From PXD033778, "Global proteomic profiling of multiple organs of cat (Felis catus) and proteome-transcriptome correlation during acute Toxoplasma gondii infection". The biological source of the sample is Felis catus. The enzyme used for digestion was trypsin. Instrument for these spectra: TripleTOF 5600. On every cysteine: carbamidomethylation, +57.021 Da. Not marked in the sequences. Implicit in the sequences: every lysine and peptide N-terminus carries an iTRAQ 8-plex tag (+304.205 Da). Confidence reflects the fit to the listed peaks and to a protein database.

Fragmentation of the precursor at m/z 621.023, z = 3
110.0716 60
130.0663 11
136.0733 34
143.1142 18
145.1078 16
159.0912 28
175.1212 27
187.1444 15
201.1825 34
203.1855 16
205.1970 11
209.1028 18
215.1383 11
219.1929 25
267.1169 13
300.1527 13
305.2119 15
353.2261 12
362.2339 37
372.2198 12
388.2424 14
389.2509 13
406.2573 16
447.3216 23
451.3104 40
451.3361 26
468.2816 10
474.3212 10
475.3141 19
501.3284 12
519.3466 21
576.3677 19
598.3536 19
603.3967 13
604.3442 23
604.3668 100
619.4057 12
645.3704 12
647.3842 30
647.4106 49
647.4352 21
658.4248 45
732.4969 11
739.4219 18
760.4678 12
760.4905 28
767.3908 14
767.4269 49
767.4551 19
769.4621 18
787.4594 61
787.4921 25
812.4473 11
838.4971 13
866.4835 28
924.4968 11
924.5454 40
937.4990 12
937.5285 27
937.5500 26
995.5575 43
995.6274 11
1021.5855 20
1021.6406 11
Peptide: GLEYVAHEGLVTLR [high, 99%]
PTMs: only the fixed ones
Formula: C77[13C]7H137N22[15N]O24
Matched intensity: 47%
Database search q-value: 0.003
Precursor neutral mass: 1860.047 Da
Order not shown by the fragments: G9-V11, T12-L13
Identified fragments:
immonium H 110.0716
immonium Y 136.0733
y1 175.1212
internal TL-CO 187.1444
internal AH 209.1028
internal TL 215.1383
internal EGL 300.1527
whole tag 305.2119
b1 362.2339
y3-NH3 372.2198
y3 389.2509
a2 447.3216
b2 475.3141
a3 576.3677
b3 604.3668
y6 658.4248
b4 767.4269
y7-H2O 769.4621
y7 787.4594
a5 838.4971
b5 866.4835
b6 937.5285
y9 995.5575